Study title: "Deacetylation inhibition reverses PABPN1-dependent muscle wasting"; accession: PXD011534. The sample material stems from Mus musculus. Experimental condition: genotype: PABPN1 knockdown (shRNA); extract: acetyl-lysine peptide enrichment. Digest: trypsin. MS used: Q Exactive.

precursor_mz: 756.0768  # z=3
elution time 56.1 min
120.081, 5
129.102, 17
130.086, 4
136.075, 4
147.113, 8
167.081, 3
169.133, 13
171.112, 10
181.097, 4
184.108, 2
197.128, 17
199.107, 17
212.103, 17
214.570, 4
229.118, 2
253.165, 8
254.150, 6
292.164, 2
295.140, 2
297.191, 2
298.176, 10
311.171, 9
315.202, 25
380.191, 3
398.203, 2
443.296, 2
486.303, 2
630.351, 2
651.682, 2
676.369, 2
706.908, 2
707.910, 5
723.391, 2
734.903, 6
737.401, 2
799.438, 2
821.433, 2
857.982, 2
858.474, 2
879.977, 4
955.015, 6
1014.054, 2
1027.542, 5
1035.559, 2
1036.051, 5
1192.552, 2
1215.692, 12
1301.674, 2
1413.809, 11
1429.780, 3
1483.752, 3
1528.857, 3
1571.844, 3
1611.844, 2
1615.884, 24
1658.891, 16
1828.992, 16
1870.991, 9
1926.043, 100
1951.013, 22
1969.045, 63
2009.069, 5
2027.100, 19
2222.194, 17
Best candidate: no reliable match
Measured neutral mass: 2265.209 Da